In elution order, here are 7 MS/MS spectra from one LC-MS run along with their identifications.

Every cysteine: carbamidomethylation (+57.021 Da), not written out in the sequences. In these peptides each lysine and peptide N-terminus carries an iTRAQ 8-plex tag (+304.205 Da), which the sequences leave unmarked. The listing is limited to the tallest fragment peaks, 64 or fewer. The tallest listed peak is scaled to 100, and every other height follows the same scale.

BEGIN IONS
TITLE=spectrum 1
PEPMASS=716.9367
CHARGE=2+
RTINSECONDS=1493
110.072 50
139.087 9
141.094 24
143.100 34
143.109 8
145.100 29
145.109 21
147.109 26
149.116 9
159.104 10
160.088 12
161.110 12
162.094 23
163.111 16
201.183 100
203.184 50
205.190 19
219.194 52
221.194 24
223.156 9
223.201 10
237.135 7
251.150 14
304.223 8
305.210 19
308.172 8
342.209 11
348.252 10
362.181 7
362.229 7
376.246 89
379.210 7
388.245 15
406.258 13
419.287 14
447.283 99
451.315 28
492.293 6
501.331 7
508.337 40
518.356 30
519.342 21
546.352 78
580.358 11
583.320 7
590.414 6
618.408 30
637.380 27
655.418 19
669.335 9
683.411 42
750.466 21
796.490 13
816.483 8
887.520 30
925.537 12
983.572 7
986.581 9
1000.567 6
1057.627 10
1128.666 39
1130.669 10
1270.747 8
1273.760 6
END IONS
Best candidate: AAVHLEGK
Certainty: very strong
Calculated monoisotopic mass: 1431.8659 Da
Assigned peaks: 447.283 -> b2 | 376.246 -> b1 | 546.352 -> b3 | 110.072 -> Imm-H | 683.411 -> b4 | 508.337 -> y2 | 518.356 -> a3 | 887.520 -> y5 | 451.315 -> y1 | 637.380 -> y3 | 750.466 -> y4 | 655.418 -> a4 | 305.210 -> cleaved tag | 251.150 -> internal HL | 419.287 -> a2 | 796.490 -> b5 | 925.537 -> b6 | 342.209 -> b4^2 | 348.252 -> a1 | 1057.627 -> y7 | 986.581 -> y6 | 223.156 -> internal HL-CO | 308.172 -> internal AVH | 237.135 -> internal VH

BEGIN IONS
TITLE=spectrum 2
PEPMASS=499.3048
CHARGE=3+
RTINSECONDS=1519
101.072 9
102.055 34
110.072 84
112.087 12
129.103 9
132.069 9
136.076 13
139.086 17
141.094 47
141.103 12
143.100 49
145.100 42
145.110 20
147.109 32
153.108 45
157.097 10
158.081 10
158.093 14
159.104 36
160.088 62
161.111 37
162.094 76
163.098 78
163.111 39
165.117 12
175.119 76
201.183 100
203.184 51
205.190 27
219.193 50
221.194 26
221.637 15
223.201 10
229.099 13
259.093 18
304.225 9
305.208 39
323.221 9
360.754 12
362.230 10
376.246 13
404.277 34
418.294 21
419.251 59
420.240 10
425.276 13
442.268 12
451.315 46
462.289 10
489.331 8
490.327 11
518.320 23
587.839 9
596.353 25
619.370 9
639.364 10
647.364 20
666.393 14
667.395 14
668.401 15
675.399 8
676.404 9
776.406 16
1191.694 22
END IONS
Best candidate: NVEELKR
Certainty: strong
Calculated monoisotopic mass: 1494.8980 Da
Assigned peaks: 175.119 -> y1 | 419.251 -> b1 | 102.055 -> Imm-E | 518.320 -> b2 | 647.364 -> b3 | 776.406 -> b4 | 158.093 -> y1-NH3 | 425.276 -> y4^2 | 112.087 -> Imm-R-NH3 | 360.754 -> y3^2 | 490.327 -> a2 | 619.370 -> a3

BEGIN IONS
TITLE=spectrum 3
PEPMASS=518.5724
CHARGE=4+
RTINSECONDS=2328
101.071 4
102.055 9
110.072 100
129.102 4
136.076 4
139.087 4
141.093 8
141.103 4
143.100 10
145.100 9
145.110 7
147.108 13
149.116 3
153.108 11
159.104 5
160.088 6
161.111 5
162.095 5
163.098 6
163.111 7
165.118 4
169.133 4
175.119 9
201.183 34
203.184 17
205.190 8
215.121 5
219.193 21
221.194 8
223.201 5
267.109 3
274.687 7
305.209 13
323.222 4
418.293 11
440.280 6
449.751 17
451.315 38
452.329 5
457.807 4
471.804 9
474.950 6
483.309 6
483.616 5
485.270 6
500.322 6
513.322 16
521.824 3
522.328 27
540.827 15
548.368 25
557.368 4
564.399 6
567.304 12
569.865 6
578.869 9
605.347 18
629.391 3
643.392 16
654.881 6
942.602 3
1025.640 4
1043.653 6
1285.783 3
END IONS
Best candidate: LKDDEVAQLK
Certainty: strong
Calculated monoisotopic mass: 2070.2453 Da
Assigned peaks: 451.315 -> y1 | 605.347 -> b5^2 | 540.827 -> b4^2 | 305.209 -> cleaved tag | 418.293 -> b1 | 102.055 -> Imm-E | 564.399 -> y2 | 654.881 -> b6^2 | 483.309 -> b3^2 | 101.071 -> Imm-Q

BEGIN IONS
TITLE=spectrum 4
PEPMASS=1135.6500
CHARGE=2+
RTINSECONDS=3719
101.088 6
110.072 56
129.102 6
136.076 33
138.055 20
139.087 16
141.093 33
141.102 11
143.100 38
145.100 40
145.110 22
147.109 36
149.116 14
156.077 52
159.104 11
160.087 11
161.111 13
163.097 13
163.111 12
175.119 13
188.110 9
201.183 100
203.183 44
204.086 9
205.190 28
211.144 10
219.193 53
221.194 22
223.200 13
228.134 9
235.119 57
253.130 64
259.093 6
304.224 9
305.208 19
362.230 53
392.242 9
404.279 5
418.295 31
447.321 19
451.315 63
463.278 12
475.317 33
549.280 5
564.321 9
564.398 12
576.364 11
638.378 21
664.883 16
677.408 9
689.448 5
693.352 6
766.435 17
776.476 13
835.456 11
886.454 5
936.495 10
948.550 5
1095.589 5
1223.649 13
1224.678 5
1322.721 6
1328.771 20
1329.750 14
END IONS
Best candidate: GIYQSLEGAVQAGQLK
Certainty: very strong
Calculated monoisotopic mass: 2269.2892 Da
Assigned peaks: 451.315 -> y1 | 362.230 -> b1 | 475.317 -> b2 | 136.076 -> Imm-Y | 638.378 -> b3 | 305.208 -> cleaved tag | 447.321 -> a2 | 766.435 -> b4 | 1223.649 -> b9 | 564.398 -> y2 | 835.456 -> b5-H2O | 228.134 -> internal GAV | 1322.721 -> b10 | 948.550 -> b6-H2O | 1095.589 -> b7

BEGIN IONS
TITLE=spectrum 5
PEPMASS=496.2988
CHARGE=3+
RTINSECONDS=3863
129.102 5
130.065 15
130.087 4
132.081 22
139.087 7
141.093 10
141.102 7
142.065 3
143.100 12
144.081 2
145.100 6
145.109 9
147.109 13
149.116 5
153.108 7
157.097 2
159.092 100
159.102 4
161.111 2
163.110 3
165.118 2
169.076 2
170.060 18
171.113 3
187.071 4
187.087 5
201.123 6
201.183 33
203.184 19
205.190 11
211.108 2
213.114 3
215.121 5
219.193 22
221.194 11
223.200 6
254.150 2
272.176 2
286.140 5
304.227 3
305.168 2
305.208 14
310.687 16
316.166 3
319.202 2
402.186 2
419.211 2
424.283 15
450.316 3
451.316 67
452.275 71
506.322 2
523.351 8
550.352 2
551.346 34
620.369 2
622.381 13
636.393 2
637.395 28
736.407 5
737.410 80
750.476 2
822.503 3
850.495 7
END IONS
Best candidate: FVADLWK
Certainty: very strong
Calculated monoisotopic mass: 1485.8805 Da
Assigned peaks: 159.092 -> Imm-W | 737.410 -> b4 | 452.275 -> b1 | 451.316 -> y1 | 551.346 -> b2 | 637.395 -> y2 | 310.687 -> y2-NH3^2 | 424.283 -> a1 | 622.381 -> b3 | 523.351 -> a2 | 850.495 -> b5 | 286.140 -> internal VAD | 187.071 -> internal AD | 171.113 -> internal VA | 822.503 -> a5 | 750.476 -> y3 | 620.369 -> y2-NH3 | 319.202 -> y2^2

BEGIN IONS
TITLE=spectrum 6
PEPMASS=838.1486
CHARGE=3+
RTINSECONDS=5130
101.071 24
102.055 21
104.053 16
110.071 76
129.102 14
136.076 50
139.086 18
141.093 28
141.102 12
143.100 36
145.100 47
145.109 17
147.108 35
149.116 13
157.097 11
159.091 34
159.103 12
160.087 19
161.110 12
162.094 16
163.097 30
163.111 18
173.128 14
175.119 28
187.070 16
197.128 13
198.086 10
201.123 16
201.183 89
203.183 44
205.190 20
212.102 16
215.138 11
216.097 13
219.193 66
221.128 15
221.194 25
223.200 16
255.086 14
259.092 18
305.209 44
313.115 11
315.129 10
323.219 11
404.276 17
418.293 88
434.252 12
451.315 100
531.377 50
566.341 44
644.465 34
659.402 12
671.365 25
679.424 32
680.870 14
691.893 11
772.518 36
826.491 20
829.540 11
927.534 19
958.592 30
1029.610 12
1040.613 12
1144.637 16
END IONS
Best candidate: LLLQGEADQSLLTFIDK
Certainty: very strong
Calculated monoisotopic mass: 2511.4410 Da
Assigned peaks: 451.315 -> y1 | 418.293 -> b1 | 531.377 -> b2 | 305.209 -> cleaved tag | 566.341 -> y2 | 772.518 -> b4 | 644.465 -> b3 | 679.424 -> y3 | 958.592 -> b6 | 101.071 -> Imm-Q | 102.055 -> Imm-E | 826.491 -> y4 | 927.534 -> y5 | 1144.637 -> b8 | 1040.613 -> y6 | 1029.610 -> b7 | 829.540 -> b5 | 315.129 -> internal QGE

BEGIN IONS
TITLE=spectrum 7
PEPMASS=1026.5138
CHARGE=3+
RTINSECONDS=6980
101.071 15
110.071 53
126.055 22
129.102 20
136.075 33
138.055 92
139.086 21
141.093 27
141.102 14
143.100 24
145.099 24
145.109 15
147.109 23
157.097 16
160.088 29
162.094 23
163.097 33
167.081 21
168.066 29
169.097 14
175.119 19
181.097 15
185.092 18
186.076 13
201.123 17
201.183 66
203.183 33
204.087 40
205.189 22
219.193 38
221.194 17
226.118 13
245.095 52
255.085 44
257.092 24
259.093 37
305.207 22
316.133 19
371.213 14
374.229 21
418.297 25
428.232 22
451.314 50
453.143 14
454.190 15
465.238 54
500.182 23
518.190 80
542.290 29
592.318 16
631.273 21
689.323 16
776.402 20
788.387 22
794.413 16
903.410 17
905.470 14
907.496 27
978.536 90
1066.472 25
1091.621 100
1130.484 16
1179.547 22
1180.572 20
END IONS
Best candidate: GTETTLALPM[Oxidation]ASDLLLYDVTENSM[Oxidation]R
Certainty: strong
Calculated monoisotopic mass: 3076.5251 Da
Assigned peaks: 1091.621 -> b8 | 978.536 -> b7 | 136.075 -> Imm-Y | 907.496 -> b6 | 1066.472 -> y9-CH4SO | 788.387 -> y7-CH4SO | 776.402 -> b5-H2O | 175.119 -> y1 | 903.410 -> y8-CH4SO | 1130.484 -> y9 | 592.318 -> b3 | 794.413 -> b5

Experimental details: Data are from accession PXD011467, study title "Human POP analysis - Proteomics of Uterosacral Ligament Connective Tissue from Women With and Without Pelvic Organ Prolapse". Organism of origin: Homo sapiens. Sample details: material: uterosacral ligament connective tissue. The proteins had been digested by trypsin. Instrument = Q Exactive.